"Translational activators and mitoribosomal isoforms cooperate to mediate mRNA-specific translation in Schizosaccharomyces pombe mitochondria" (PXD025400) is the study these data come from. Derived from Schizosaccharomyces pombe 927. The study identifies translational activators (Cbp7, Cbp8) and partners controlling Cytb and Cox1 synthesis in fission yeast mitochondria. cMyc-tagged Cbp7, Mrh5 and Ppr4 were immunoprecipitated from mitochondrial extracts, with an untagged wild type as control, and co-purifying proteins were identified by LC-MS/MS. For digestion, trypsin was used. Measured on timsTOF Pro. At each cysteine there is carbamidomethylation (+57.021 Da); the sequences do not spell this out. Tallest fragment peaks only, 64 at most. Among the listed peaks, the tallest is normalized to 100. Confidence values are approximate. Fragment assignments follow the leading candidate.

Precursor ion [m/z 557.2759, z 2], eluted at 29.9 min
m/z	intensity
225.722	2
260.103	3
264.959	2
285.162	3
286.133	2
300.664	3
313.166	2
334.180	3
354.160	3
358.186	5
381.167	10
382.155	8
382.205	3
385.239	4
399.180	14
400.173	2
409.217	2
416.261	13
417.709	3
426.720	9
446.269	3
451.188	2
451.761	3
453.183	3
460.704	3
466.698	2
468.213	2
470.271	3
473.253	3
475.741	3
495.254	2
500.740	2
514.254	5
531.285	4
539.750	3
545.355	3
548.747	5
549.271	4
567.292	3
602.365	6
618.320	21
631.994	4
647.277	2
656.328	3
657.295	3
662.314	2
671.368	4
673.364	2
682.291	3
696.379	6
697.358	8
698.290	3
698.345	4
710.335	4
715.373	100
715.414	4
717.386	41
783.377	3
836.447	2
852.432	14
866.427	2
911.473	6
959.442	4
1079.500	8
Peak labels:
m/z 416.261: y3 +IQR
m/z 531.285: y4 +D
m/z 618.320: y5 +S
m/z 715.373: y6 +P
m/z 358.186: y6^2
m/z 852.432: y7 +H
m/z 426.720: y7^2
m/z 399.180: b3 +FNH
m/z 698.290: b6 +PSD
m/z 697.358: y6-H2O
m/z 698.345: y6-NH3
m/z 381.167: b3-H2O
m/z 382.155: b3-NH3
Putative peptide: FNHPSDIQR
Assignment confidence: confident, 99%
Chemical formula: C48H72N16O15; Bonds covered: 5 of 8; Organism: Schizosaccharomyces pombe